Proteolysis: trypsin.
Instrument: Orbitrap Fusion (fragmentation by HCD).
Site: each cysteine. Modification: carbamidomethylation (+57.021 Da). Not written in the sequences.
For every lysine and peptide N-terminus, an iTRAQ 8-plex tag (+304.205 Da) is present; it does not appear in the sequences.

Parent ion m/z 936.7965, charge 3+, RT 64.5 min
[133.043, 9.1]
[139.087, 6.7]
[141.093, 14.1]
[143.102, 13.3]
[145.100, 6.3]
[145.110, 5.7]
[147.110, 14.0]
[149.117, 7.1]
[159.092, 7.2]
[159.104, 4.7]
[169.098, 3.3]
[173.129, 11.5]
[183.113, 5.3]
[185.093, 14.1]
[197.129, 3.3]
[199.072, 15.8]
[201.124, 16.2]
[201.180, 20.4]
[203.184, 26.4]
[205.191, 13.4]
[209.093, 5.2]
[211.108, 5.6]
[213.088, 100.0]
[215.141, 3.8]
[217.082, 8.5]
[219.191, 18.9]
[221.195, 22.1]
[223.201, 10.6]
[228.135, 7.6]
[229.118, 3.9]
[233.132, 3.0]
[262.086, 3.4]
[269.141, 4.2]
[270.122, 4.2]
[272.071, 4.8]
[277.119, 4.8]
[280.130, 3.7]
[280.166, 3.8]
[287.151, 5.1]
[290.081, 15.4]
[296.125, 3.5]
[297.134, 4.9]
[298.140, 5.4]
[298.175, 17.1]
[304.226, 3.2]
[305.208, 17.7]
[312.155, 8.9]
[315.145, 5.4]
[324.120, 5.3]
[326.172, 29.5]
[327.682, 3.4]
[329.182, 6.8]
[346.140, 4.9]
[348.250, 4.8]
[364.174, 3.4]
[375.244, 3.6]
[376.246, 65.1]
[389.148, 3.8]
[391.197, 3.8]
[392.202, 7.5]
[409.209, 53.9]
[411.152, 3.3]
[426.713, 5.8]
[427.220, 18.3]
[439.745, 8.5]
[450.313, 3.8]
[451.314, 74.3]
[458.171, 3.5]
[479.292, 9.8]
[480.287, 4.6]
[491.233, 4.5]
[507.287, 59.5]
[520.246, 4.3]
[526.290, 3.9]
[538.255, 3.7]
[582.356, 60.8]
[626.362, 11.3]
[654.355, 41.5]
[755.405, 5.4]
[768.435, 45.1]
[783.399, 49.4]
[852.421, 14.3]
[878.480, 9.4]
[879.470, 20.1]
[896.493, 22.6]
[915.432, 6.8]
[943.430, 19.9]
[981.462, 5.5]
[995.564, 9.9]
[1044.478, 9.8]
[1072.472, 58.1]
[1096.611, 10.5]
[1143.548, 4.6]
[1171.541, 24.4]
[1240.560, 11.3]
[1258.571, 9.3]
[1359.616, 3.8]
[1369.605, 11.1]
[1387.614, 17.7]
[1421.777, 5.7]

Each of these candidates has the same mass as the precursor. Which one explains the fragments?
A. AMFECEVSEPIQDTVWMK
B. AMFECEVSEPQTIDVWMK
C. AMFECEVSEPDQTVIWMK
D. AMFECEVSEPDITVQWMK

Answer: D
b and y ions with a match: 13 for A, 13 for B, 13 for C and 16 for D.

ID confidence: 0.99
Assigned peaks: 213.088 -> internal PD, 451.314 -> y1+, 376.246 -> b1+, 582.356 -> y2+, 507.287 -> b2+, 1072.472 -> b6+, 783.399 -> b4+, 768.435 -> y3+, 654.355 -> b3+, 326.172 -> internal PDI, 1171.541 -> b7+, 896.493 -> y4+, 879.470 -> y4-NH3+, 943.430 -> b5+, 427.220 -> internal PDIT, 1387.614 -> b9+, 201.124 -> internal TV, 199.072 -> internal SE-H2O, 290.081 -> internal EC, 185.093 -> internal PD-CO, 173.129 -> internal TV-CO, 626.362 -> a3+, 1240.560 -> b8-H2O+, 1369.605 -> b9-H2O+, 1096.611 -> y6+, 995.564 -> y5+, 479.292 -> a2+, 1044.478 -> a6+, 878.480 -> y4-H2O+, 1258.571 -> b8+, 133.043 -> imm C(cam), 217.082 -> internal SE, 228.135 -> internal VQ, 159.092 -> imm W, 329.182 -> internal TVQ, 915.432 -> a5+, 1421.777 -> y9+, 211.108 -> internal EV-H2O, 315.145 -> internal QW, 755.405 -> a4+, 183.113 -> internal TV-H2O, 287.151 -> internal QW-CO, 277.119 -> internal FE, 348.250 -> a1+, 272.071 -> internal EC-H2O, 1143.548 -> a7+, 229.118 -> internal EV, 1359.616 -> a9+, 389.148 -> internal CEV, 262.086 -> internal EC-CO